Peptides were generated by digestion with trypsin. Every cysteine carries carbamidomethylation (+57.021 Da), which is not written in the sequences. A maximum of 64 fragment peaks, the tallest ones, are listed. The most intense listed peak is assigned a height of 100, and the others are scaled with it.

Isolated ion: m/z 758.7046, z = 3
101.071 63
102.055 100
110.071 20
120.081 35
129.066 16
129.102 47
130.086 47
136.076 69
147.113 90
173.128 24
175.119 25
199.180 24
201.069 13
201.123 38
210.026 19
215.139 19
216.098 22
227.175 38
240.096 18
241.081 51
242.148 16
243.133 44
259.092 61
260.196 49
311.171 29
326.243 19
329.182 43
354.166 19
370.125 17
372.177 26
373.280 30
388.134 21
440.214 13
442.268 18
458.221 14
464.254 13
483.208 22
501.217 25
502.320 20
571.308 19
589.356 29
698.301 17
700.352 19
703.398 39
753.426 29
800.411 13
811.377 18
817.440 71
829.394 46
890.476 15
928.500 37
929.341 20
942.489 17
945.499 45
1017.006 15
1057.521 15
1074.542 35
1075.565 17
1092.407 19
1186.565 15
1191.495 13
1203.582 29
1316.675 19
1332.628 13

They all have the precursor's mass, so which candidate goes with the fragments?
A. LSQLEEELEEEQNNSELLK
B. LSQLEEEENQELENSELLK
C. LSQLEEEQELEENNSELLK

A
b and y ion matches: 17 for A, 13 for B and 13 for C.

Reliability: firm
Annotation: 147.11 = y1; 260.20 = y2; 373.28 = y3; 502.32 = y4; 589.36 = y5; 703.40 = y6; 817.44 = y7; 945.50 = y8; 1074.54 = y9; 1203.58 = y10; 1332.63 = y11; 201.12 = b2; 329.18 = b3; 442.27 = b4; 571.31 = b5; 700.35 = b6; 829.39 = b7; 129.10 = y1-H2O; 130.09 = y1-NH3; 800.41 = y7-NH3; 1057.52 = y9-NH3; 1186.57 = y10-NH3; 311.17 = b3-H2O; 811.38 = b7-H2O; 173.13 = a2; 199.18 = internal LL-CO; 215.14 = internal LE-CO; 216.10 = internal SQ; 227.18 = internal LL; 241.08 = internal EE-H2O; 242.15 = internal QL; 243.13 = internal LE; 259.09 = internal EE; 354.17 = internal LEE-H2O; 370.13 = internal EEE-H2O; 372.18 = internal LEE; 388.13 = internal EEE; 458.22 = internal SQLE; 501.22 = internal LEEE; 101.07 = immonium Q; 102.06 = immonium E